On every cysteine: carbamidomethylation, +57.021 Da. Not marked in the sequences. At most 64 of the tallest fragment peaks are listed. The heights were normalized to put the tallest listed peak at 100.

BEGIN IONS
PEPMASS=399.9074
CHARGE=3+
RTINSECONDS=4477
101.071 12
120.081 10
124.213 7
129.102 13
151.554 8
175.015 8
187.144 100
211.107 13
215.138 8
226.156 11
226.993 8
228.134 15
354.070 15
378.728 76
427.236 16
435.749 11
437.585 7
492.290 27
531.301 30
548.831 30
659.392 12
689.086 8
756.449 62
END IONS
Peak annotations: 187.144: a2 | 215.138: b2 | 226.156: int PK | 228.134: int LN | 378.728: y6++ | 427.236: y7-NH3++ | 435.749: y7++ | 492.290: y8++ | 531.301: y4 | 548.831: y9++ | 659.392: y5 | 756.449: y6
Peptide matches: {"TLLNPKGRIW": 0.99}
PTMs: none | Molecular formula: C56H92N16O13 | Matched intensity: 78% | Bonds covered: 6 of 9 | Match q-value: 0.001 | Protein match: ATP-citrate synthase (ACLY, P53396) | Residues: 267-276 | Neutral mass: 1196.700 Da | Order taken from the database: G7-W10

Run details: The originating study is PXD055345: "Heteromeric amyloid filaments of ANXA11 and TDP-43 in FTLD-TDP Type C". The biological material was derived from Homo sapiens. Sarkosyl-insoluble filaments, HFIP disassembly, urea, reduction/alkylation, chymotrypsin digestion, STAGE-tip fractionation (5-60% MeCN), nanoLC C18, Q Exactive Plus, DDA top15. Protein digestion was performed with chymotrypsin. MS instrument: Q Exactive Plus | fragmentation: HCD.